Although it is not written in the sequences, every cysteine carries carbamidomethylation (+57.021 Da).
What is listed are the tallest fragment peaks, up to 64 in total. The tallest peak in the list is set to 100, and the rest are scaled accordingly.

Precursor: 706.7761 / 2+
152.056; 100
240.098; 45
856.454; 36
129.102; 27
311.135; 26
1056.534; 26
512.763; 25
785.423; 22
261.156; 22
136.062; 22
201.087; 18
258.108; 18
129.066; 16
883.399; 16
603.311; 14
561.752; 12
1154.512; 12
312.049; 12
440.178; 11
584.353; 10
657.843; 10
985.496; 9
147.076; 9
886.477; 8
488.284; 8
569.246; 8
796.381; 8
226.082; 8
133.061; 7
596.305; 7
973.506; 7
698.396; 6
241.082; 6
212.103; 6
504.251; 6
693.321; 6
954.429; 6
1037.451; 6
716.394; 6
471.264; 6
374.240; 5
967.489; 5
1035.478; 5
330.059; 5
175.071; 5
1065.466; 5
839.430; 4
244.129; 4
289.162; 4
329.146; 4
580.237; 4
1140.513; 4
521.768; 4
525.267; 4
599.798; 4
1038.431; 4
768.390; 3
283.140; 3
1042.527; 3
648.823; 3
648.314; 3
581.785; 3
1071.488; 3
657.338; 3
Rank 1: SSS(ph)STSNLS(ph)LNR
Assignment confidence: likely
Could also be: S(ph)SSSTSNLS(ph)LNR (unlikely); SS(ph)SSTSNLS(ph)LNR (unlikely)
The peaks do not settle the modification site.
Precursor neutral mass: 1411.538 Da
Ion assignments under the best match: {"a2": 147.076, "b2": 175.071, "y2": 289.162, "y4-H3PO4": 471.264, "y4": 569.246, "y5-H3PO4": 584.353, "y6-H3PO4": 698.396, "y7-H3PO4": 785.423, "y6": 796.381, "y7": 883.399, "y8-H3PO4": 886.477, "y9-H3PO4": 973.506, "y9": 1071.488, "y10-H3PO4": 1140.513}

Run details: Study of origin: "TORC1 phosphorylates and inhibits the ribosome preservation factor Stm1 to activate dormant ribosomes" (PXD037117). Species in the dataset: Saccharomyces cerevisiae and Homo sapiens. Analysis was carried out on Orbitrap Fusion Lumos.